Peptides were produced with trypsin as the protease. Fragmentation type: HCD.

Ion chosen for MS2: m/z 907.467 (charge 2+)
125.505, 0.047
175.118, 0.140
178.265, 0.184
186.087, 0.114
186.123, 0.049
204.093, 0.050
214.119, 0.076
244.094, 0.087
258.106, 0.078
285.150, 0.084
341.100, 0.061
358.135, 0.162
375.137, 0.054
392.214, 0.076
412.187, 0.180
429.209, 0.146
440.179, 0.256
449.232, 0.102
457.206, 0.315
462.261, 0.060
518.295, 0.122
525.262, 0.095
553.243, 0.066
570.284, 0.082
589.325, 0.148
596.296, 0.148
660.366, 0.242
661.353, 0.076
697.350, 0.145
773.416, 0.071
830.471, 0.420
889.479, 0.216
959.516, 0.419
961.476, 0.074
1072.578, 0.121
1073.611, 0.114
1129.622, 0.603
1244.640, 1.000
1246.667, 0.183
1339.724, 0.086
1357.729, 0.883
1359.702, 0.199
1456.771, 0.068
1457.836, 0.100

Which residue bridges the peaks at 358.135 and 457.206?
Difference 99.071, in line with valine (V) (residue mass 99.068).

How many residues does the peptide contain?
18 residues.

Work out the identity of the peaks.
[(175.118, "y1"), (518.295, "y4"), (589.325, "y5"), (660.366, "y6"), (830.471, "y8"), (959.516, "y9"), (1129.622, "y11"), (1244.640, "y12"), (1357.729, "y13"), (244.094, "b3"), (358.135, "b4"), (457.206, "b5"), (570.284, "b6"), (1339.724, "y13-H2O"), (440.179, "b5-NH3"), (429.209, "a5"), (186.087, "internal AN"), (186.123, "internal NV-CO"), (214.119, "internal NV")]

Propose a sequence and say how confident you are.
GDANVIDGLEGLAATIER (0.99)

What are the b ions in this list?
b3, b4, b5 and b6.

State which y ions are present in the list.
y1, y4, y5, y6, y8, y9, y11, y12 and y13.